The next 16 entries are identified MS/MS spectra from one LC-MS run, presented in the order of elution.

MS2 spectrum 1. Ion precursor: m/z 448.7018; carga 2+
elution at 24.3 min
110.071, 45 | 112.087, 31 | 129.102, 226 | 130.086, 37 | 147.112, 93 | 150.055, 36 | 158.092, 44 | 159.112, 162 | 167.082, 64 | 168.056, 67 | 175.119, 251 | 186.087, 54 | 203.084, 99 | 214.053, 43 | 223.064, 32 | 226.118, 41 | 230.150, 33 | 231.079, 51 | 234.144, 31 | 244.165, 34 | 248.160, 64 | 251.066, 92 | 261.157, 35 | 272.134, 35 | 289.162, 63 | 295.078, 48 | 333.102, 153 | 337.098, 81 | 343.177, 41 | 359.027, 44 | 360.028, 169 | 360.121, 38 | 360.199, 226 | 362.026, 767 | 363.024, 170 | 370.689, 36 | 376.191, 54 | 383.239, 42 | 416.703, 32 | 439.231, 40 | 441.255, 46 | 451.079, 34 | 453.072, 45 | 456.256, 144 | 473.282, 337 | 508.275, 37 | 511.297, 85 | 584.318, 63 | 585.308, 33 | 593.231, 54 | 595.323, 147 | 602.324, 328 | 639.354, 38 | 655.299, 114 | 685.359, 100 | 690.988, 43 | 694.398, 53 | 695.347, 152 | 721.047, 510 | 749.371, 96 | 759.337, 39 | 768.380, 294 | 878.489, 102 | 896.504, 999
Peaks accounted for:
m/z 112.087: imm. R-NH3
m/z 158.092: y1-NH3+
m/z 175.119: y1+
m/z 231.079: b2-CH4SO+
m/z 272.134: y2-NH3+
m/z 289.162: y2+
m/z 295.078: b2+
m/z 360.121: b3-CH4SO+
m/z 360.199: y3+
m/z 416.703: parent-CH4SO++
m/z 456.256: y4-NH3+
m/z 473.282: y4+
m/z 584.318: y5-H2O+
m/z 602.324: y5+
m/z 685.359: y6-CH4SO+
Call: M[Oxidation]M[Oxidation]EIANR
P(correct): 0.99

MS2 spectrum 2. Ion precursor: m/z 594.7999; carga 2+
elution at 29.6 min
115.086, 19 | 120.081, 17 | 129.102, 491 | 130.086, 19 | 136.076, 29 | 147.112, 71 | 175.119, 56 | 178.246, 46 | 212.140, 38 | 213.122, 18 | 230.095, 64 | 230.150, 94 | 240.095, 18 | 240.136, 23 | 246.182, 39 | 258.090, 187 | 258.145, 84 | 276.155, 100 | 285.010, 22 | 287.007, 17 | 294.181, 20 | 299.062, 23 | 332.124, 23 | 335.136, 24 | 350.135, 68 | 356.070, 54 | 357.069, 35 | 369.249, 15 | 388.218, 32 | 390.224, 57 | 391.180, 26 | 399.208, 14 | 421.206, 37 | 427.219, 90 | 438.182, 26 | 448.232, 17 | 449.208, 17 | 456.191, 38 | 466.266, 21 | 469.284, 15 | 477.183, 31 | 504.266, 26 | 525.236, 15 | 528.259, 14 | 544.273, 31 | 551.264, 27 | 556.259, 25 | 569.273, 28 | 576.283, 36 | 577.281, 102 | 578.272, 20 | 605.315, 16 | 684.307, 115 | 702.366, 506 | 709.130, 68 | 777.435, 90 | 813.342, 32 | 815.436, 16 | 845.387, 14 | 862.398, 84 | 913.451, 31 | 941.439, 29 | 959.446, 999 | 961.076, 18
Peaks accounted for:
m/z 129.102: y1-H2O+
m/z 130.086: y1-NH3+
m/z 147.112: y1+
m/z 212.140: b2-H2O+
m/z 213.122: b2-NH3+
m/z 230.095: internal PC[Carbamidomethyl]-CO
m/z 230.150: b2+
m/z 258.090: internal PC[Carbamidomethyl]
m/z 258.145: y2-H2O+
m/z 276.155: y2+
m/z 391.180: y3+
m/z 427.219: internal PTID
m/z 456.191: internal PC[Carbamidomethyl]PT
m/z 504.266: y4+
m/z 544.273: y9++
m/z 556.259: internal PTIDE
m/z 569.273: internal PC[Carbamidomethyl]PTI
m/z 605.315: y5+
m/z 702.366: y6+
m/z 862.398: y7+
m/z 913.451: b8+
m/z 941.439: y8-H2O+
m/z 959.446: y8+
Call: TKPC[Carbamidomethyl]PTIDEK
P(correct): 0.99

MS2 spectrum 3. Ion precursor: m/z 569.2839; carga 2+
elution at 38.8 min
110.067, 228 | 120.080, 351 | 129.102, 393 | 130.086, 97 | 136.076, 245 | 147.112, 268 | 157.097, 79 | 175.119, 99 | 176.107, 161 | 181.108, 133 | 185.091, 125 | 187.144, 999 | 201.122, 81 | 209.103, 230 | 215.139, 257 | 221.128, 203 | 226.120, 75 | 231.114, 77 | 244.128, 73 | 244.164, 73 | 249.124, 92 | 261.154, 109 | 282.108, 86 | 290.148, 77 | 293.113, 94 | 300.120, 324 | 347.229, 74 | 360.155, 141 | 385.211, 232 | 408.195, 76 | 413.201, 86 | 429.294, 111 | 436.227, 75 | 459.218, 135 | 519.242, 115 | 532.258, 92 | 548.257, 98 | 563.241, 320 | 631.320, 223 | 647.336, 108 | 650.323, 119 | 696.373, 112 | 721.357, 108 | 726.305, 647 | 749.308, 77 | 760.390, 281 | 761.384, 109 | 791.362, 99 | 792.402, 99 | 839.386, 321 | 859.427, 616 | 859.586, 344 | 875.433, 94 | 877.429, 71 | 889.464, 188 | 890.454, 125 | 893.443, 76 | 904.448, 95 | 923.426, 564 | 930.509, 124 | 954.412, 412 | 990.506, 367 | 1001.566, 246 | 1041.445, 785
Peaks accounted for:
m/z 129.102: y1-H2O+
m/z 130.086: y1-NH3+
m/z 136.076: imm. Y
m/z 147.112: y1+
m/z 187.144: a2+
m/z 215.139: b2+
m/z 532.258: y4+
m/z 631.320: y5+
m/z 859.427: y7-CH4SO+
m/z 923.426: y7+
Call: TLYEVM[Oxidation]THK
P(correct): 0.98
Likely co-fragmented peptide: HAQAIEAATVK [z=2] - b2+ 209.103, y3+ 347.229, b4+ 408.195, b6+ 650.323, b7+ 721.357, b8+ 792.402, b9+ 893.443, y10+ 1001.566

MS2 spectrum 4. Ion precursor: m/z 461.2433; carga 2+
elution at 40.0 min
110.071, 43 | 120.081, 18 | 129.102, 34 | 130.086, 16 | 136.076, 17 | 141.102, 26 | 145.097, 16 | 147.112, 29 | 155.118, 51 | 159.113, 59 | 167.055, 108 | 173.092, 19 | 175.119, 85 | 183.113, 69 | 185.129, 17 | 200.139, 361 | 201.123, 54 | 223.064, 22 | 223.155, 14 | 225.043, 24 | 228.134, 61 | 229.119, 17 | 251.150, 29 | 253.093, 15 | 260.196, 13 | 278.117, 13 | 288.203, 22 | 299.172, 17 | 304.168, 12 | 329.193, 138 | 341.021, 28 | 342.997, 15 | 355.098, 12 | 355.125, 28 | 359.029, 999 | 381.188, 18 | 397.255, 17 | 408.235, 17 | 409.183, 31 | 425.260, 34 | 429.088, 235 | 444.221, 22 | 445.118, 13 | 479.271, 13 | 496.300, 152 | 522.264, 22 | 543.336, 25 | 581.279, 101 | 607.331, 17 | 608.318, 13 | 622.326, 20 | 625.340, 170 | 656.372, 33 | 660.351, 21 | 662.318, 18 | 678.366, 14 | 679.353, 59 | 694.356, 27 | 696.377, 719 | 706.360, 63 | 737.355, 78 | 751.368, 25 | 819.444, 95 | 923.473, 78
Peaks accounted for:
m/z 110.071: imm. H
m/z 129.102: y1-H2O+
m/z 130.086: y1-NH3+
m/z 147.112: y1+
m/z 260.196: y2+
m/z 355.125: b3+
m/z 397.255: y3+
Call: [Gln->pyro-Glu]-QENAVHIK
P(correct): 0.90

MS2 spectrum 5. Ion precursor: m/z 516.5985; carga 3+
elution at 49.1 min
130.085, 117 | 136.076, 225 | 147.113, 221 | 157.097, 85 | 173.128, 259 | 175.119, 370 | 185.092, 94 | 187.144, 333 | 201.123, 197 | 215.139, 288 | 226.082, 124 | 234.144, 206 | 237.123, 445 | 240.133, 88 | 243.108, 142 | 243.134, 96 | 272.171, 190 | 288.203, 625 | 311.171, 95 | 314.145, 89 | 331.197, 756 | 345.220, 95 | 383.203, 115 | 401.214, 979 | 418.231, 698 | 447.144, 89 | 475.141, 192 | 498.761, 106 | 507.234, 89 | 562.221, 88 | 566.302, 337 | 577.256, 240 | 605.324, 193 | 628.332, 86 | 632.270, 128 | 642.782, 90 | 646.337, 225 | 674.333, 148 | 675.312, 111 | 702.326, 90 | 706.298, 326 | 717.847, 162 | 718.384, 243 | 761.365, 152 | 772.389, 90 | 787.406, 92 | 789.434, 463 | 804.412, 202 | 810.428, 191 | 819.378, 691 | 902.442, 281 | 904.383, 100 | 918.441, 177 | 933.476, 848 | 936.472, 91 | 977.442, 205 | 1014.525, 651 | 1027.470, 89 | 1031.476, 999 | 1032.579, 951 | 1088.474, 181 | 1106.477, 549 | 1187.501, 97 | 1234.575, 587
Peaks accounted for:
m/z 130.085: y1-NH3+
m/z 147.113: y1+
m/z 157.097: y3-H2O++
m/z 173.128: a2+
m/z 201.123: b2+
m/z 234.144: y2+
m/z 331.197: y3+
m/z 418.231: y4+
m/z 507.234: b9-H2O++
m/z 628.332: y6-H2O+
m/z 646.337: y6+
m/z 674.333: y12++
m/z 717.847: y13++
m/z 761.365: y7+
m/z 787.406: b7+
m/z 902.442: b8+
m/z 977.442: y9+
m/z 1031.476: b9+
m/z 1088.474: y10-H2O+
m/z 1106.477: y10+
m/z 1234.575: y11+
Call: LSLKEDTDEVSPSK
P(correct): 0.99
Likely co-fragmented peptide: TYPC[Carbamidomethyl]GC[Carbamidomethyl]PFPGQHK [z=3] - y5+ 566.302, y7+ 810.428, y9+ 1027.470, y10+ 1187.501

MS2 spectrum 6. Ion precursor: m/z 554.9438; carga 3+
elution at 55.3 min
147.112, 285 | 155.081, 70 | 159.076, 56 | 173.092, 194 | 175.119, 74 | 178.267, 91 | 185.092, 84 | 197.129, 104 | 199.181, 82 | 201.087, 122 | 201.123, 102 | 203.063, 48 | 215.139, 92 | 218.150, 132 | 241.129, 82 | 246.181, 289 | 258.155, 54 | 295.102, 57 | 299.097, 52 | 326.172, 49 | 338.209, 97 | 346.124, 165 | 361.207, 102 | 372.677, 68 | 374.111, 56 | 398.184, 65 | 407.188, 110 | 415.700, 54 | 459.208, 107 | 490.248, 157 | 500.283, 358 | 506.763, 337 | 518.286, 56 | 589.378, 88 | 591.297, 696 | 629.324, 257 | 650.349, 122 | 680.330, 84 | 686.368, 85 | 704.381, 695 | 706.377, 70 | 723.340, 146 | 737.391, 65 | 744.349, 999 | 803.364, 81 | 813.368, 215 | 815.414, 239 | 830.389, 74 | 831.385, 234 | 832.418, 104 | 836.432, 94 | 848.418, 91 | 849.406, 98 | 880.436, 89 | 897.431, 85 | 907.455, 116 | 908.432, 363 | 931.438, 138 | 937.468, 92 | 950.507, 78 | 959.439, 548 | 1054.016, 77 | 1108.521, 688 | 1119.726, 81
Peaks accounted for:
m/z 147.112: y1+
m/z 197.129: internal LT-H2O
m/z 215.139: internal LT
m/z 241.129: b2-NH3+
m/z 246.181: y2+
m/z 258.155: b2+
m/z 346.124: internal TED
m/z 361.207: y3+
m/z 372.677: b6++
m/z 407.188: b7-H2O++
m/z 459.208: internal LTED
m/z 490.248: y4+
m/z 500.283: b4+
m/z 591.297: y5+
m/z 629.324: b5+
m/z 686.368: y6-H2O+
m/z 704.381: y6+
m/z 744.349: b6+
m/z 813.368: b7-H2O+
m/z 815.414: y7-NH3+
m/z 831.385: b7+
m/z 959.439: b8+
Call: TRLEEDSQLTEDVK
P(correct): 0.99

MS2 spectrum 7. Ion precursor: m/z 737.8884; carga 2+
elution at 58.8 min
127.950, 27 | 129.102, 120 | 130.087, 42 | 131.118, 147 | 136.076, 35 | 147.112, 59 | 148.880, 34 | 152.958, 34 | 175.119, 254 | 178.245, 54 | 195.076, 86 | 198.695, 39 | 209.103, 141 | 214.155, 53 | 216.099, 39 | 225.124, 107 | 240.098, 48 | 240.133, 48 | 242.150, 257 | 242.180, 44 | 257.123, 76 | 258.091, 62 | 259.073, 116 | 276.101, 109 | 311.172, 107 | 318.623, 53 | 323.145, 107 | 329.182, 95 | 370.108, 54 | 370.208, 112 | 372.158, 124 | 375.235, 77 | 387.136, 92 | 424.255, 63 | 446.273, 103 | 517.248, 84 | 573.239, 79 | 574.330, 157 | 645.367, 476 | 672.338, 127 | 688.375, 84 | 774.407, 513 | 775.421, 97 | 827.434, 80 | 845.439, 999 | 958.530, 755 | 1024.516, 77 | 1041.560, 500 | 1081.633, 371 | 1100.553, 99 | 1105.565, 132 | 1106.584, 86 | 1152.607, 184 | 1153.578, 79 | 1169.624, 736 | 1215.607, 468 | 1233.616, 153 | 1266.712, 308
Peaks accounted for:
m/z 175.119: y1+
m/z 214.155: a2+
m/z 225.124: b2-NH3+
m/z 242.150: b2+
m/z 257.123: internal QQ
m/z 276.101: internal QM[Oxidation]
m/z 370.208: b3+
m/z 375.235: y3+
m/z 446.273: y4+
m/z 517.248: b4+
m/z 574.330: y5+
m/z 645.367: y6+
m/z 672.338: y12-H2O++
m/z 774.407: y7+
m/z 827.434: y8-H2O+
m/z 845.439: y8+
m/z 958.530: y9+
m/z 1041.560: y10-CH4SO+
m/z 1105.565: y10+
m/z 1169.624: y11-CH4SO+
m/z 1215.607: y11-H2O+
m/z 1233.616: y11+
Call: LQQM[Oxidation]LAEAQASLR
P(correct): 0.99

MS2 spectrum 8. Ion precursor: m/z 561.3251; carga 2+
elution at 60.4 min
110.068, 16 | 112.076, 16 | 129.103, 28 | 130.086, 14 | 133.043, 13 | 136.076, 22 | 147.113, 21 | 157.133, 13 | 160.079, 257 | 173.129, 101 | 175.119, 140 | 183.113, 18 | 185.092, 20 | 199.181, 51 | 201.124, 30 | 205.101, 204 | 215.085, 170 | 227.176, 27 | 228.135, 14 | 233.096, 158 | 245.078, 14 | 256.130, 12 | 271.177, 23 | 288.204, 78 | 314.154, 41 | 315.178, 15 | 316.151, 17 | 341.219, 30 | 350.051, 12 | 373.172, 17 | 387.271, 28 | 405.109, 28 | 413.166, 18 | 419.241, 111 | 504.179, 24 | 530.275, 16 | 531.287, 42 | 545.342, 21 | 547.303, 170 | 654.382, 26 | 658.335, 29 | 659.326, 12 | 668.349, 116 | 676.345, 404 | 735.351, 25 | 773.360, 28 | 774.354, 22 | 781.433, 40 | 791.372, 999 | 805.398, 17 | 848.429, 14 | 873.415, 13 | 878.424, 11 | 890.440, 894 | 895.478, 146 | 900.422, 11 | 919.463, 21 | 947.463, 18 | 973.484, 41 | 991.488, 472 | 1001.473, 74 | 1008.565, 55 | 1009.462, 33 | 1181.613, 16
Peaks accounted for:
m/z 175.119: y1+
m/z 199.181: a2+
m/z 227.176: b2+
m/z 271.177: y2-NH3+
m/z 288.204: y2+
m/z 341.219: b3+
m/z 531.287: y4+
m/z 668.349: y5+
m/z 781.433: y6+
m/z 895.478: y7+
m/z 1008.565: y8+
Call: ILNLHNELR
P(correct): 0.90

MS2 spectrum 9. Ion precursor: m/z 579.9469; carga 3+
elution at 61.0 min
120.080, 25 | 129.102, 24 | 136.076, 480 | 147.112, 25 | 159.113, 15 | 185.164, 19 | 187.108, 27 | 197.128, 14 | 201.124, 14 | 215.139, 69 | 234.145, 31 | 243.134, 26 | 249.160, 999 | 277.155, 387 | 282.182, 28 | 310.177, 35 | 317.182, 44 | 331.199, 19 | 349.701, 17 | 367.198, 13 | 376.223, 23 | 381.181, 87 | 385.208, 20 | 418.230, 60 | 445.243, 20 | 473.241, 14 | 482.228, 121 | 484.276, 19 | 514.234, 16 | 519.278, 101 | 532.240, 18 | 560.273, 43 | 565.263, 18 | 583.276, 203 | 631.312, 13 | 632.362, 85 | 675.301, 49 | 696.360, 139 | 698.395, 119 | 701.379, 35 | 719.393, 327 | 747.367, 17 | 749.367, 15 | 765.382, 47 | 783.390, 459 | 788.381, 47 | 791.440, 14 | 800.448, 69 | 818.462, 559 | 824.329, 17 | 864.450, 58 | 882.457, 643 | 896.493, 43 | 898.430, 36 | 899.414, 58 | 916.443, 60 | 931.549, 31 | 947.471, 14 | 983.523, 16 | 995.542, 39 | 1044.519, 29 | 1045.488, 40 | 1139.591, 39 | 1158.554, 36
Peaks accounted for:
m/z 120.080: imm. F
m/z 129.102: y1-H2O+
m/z 136.076: imm. Y
m/z 147.112: y1+
m/z 187.108: y2-NH3+
m/z 349.701: y7++
m/z 698.395: y7+
m/z 824.329: b7-H2O+
m/z 896.493: y9+
m/z 983.523: y10+
Call: FPSMEYSPTPSRPGGK
P(correct): 0.90
Likely co-fragmented peptide: YIVSLTTM[Oxidation]SK [z=2] - y2+ 234.145, b2+ 277.155, b3+ 376.223, y3+ 381.181, y4+ 482.228, y5+ 583.276, y6+ 696.360, y7+ 783.390, y8+ 882.457, y9+ 995.542

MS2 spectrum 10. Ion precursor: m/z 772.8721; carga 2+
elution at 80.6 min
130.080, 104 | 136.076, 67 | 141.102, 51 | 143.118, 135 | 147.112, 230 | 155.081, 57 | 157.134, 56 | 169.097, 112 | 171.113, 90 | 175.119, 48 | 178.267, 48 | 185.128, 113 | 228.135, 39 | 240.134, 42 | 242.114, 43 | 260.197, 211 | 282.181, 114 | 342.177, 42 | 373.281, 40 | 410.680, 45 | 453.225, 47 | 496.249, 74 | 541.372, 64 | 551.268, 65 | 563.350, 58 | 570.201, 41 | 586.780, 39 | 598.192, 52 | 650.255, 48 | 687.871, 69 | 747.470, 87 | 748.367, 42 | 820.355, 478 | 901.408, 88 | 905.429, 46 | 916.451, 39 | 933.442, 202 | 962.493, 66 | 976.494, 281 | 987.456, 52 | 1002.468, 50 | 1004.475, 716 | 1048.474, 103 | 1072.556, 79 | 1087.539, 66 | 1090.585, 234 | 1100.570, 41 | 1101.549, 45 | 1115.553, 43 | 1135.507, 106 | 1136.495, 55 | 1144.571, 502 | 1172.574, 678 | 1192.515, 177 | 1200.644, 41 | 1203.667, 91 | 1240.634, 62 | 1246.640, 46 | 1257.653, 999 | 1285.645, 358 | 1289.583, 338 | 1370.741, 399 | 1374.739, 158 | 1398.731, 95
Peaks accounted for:
m/z 136.076: imm. Y
m/z 157.134: a2+
m/z 175.119: y1+
m/z 185.128: b2+
m/z 496.249: y4+
m/z 901.408: y7+
m/z 1048.474: y8+
m/z 1135.507: y9+
m/z 1192.515: y10+
m/z 1289.583: y11+
Call: LAAPGSFEFEYGTR
P(correct): 0.90

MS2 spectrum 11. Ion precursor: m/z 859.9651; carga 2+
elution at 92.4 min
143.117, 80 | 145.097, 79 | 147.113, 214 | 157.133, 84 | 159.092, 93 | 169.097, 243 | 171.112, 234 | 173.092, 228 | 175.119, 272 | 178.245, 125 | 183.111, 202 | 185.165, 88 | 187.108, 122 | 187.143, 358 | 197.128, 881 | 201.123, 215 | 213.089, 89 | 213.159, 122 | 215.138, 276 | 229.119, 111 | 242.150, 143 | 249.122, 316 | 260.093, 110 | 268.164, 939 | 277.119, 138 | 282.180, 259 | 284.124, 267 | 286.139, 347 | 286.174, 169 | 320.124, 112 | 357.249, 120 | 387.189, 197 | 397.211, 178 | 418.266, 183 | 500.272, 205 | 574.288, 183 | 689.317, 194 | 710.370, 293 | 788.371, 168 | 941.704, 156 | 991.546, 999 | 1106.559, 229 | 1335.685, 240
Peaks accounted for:
m/z 143.117: internal AV-CO
m/z 145.097: internal TA-CO
m/z 147.113: y1+
m/z 169.097: internal PA
m/z 171.112: internal AV
m/z 173.092: internal TA
m/z 187.143: a2+
m/z 197.128: b2-H2O+
m/z 201.123: internal DI-CO
m/z 215.138: b2+
m/z 229.119: internal DI
m/z 268.164: b3-H2O+
m/z 282.180: internal PAI
m/z 284.124: internal DPA
m/z 286.139: internal AVD
m/z 286.174: b3+
m/z 387.189: internal TAVD
m/z 397.211: internal IDPA
m/z 418.266: y4+
m/z 500.272: b5+
m/z 574.288: internal PAIYE
m/z 710.370: y6+
m/z 991.546: y9+
m/z 1106.559: y10+
Call: ITAVDIDPAIYEVATK
P(correct): 0.99

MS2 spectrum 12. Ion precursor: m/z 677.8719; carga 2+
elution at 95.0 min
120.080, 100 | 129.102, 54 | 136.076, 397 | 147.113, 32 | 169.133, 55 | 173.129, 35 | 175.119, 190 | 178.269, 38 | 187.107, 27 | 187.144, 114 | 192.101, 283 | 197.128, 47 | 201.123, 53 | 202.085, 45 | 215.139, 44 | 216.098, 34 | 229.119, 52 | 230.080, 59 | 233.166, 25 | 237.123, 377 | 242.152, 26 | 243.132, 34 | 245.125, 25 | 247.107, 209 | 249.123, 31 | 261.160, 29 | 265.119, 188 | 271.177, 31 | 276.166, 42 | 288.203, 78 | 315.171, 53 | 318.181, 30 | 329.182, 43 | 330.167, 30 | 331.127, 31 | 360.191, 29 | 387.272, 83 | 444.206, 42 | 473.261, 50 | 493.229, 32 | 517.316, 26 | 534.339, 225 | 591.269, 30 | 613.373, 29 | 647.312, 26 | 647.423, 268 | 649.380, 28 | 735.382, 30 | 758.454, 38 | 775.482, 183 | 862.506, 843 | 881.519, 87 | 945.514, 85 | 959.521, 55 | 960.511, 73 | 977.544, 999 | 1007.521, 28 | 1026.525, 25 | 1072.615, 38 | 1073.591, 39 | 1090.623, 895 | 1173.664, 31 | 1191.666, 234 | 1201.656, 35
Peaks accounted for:
m/z 120.080: imm. F
m/z 136.076: imm. Y
m/z 175.119: y1+
m/z 187.144: internal TL-CO
m/z 197.128: internal TL-H2O
m/z 201.123: internal LD-CO
m/z 215.139: internal TL
m/z 216.098: internal SQ
m/z 229.119: internal LD
m/z 233.166: internal LF-CO
m/z 237.123: a2+
m/z 242.152: internal QL
m/z 247.107: b2-H2O+
m/z 261.160: internal LF
m/z 265.119: b2+
m/z 271.177: y2-NH3+
m/z 288.203: y2+
m/z 329.182: internal SQL
m/z 330.167: internal TLD
m/z 331.127: internal DSQ
m/z 360.191: b3-H2O+
m/z 387.272: y3+
m/z 444.206: internal LDSQ
m/z 493.229: b4+
m/z 517.316: y4-NH3+
m/z 534.339: y4+
m/z 647.423: y5+
m/z 758.454: y6-NH3+
m/z 775.482: y6+
m/z 862.506: y7+
m/z 959.521: y8-H2O+
m/z 960.511: y8-NH3+
m/z 977.544: y8+
m/z 1072.615: y9-H2O+
m/z 1073.591: y9-NH3+
m/z 1090.623: y9+
m/z 1173.664: y10-H2O+
m/z 1191.666: y10+
Call: YTLDSQLFVLR
P(correct): 0.99

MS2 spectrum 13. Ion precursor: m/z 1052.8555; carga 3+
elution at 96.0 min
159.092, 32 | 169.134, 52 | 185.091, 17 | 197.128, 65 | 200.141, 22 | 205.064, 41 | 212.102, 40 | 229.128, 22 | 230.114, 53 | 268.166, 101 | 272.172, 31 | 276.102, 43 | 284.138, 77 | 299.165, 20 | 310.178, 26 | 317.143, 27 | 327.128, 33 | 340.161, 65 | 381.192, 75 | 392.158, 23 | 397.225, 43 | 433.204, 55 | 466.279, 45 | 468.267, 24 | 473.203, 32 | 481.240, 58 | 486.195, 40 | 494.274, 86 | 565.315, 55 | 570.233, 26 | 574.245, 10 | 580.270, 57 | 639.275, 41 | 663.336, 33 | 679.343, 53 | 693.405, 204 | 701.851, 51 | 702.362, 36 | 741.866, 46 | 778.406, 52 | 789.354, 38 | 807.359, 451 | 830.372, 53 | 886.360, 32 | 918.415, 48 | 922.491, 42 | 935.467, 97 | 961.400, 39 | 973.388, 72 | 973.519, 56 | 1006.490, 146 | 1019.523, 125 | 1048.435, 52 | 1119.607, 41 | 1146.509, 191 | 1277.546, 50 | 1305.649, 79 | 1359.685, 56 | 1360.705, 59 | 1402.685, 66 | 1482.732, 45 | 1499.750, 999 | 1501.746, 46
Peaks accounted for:
m/z 159.092: imm. W
m/z 169.134: internal PV-CO
m/z 185.091: internal SP
m/z 197.128: internal PV
m/z 212.102: b2-H2O+
m/z 230.114: b2+
m/z 268.166: internal PVA
m/z 276.102: internal QM[Oxidation]
m/z 284.138: internal PW
m/z 310.178: y2+
m/z 317.143: b3+
m/z 327.128: internal PND
m/z 340.161: internal PNQ
m/z 381.192: internal PPW
m/z 397.225: internal PWI
m/z 481.240: y4+
m/z 494.274: internal IPPW
m/z 565.315: internal PPWIA
m/z 639.275: b6-NH3+
m/z 693.405: internal PPWIAK
m/z 701.851: y12++
m/z 741.866: y13-NH3++
m/z 789.354: y7-H2O+
m/z 807.359: y7+
m/z 886.360: b8-H2O+
m/z 918.415: y8-NH3+
m/z 935.467: y8+
m/z 1006.490: y9+
m/z 1146.509: b10+
m/z 1277.546: b11+
m/z 1305.649: y11+
m/z 1402.685: y12+
m/z 1482.732: y13-NH3+
m/z 1499.750: y13+
Call: TQSPNQM[Oxidation]TIEMPVAIPPWIAKPNDGNYK
P(correct): 0.85

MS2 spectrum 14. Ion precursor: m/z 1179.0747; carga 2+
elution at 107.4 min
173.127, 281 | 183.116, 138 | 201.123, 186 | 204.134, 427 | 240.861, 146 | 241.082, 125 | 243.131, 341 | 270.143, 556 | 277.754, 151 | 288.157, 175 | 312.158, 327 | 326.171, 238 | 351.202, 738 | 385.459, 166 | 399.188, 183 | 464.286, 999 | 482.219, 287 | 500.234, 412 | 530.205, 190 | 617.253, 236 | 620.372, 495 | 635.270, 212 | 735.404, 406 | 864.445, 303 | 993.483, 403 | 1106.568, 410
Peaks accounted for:
m/z 173.127: internal SI-CO
m/z 201.123: internal SI
m/z 204.134: y2+
m/z 270.143: b3-H2O+
m/z 288.157: b3+
m/z 351.202: y3+
m/z 399.188: b4-H2O+
m/z 464.286: y4+
m/z 500.234: b5-H2O+
m/z 620.372: y6+
m/z 735.404: y7+
m/z 864.445: y8+
m/z 993.483: y9+
m/z 1106.568: y10+
Call: SSIETVEDYNLIEEDGVLFGK
P(correct): 0.90

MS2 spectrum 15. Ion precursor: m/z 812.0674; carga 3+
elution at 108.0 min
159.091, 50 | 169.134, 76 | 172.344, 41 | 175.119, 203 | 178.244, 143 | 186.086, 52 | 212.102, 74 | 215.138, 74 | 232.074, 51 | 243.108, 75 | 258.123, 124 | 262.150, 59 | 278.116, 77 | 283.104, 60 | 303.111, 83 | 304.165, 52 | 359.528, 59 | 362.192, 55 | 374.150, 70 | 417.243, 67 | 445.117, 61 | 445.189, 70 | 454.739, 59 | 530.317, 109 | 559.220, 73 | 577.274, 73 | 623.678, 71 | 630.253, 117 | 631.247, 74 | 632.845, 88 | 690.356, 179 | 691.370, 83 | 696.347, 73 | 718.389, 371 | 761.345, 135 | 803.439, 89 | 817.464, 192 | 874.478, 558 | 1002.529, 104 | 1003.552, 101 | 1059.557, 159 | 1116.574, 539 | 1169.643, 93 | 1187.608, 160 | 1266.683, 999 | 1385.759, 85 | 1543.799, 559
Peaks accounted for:
m/z 175.119: y1+
m/z 186.086: internal GQ
m/z 232.074: internal AC[Carbamidomethyl]
m/z 243.108: internal GGQ
m/z 303.111: internal AAC[Carbamidomethyl]
m/z 304.165: y2+
m/z 374.150: internal AAC[Carbamidomethyl]A
m/z 417.243: y3+
m/z 559.220: b5-H2O+
m/z 630.253: b6-H2O+
m/z 631.247: b6-NH3+
m/z 718.389: y6+
m/z 761.345: b7+
m/z 817.464: y7+
m/z 874.478: y8+
m/z 1002.529: y9+
m/z 1059.557: y10+
m/z 1116.574: y11+
m/z 1187.608: y12+
Call: EDGQFALIAAC[Carbamidomethyl]AAGGQGVGMLIER
P(correct): 0.90

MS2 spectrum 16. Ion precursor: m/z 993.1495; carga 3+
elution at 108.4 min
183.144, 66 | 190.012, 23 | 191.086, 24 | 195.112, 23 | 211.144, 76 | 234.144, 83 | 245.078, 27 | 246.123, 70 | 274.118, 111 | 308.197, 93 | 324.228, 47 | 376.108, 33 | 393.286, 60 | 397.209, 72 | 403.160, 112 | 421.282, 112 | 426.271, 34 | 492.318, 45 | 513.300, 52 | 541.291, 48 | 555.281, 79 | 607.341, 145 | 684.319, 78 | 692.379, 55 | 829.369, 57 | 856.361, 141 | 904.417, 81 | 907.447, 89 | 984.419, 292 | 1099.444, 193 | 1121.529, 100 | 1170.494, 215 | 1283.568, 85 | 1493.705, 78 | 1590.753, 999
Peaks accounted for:
m/z 195.112: internal PP
m/z 211.144: internal PI
m/z 234.144: y2+
m/z 245.078: internal DE
m/z 246.123: a2+
m/z 274.118: b2+
m/z 308.197: internal PPL
m/z 324.228: internal PLL
m/z 397.209: y3+
m/z 403.160: b3+
m/z 421.282: internal PPLL
m/z 492.318: internal PPLLA
m/z 555.281: y5+
m/z 607.341: internal PPLLAD
m/z 684.319: y6+
m/z 829.369: b7-H2O+
m/z 856.361: y8+
m/z 984.419: y10+
m/z 1099.444: y11+
m/z 1121.529: y23-H2O++
m/z 1170.494: y12+
m/z 1283.568: y13+
m/z 1493.705: y15+
m/z 1590.753: y16+
Call: SWELTTESPISGVPPLLADGAGDEGTYSK
P(correct): 0.90

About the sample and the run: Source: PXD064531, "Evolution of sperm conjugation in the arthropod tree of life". Sample conditions: organism: Cuerna striata; material: spermatostyles (pooled from several males); extract: SDS-PAGE gel slice, in-gel tryptic digest; fraction: gel slice 3. Cleavage enzyme: trypsin. Data acquired on Orbitrap Fusion Lumos.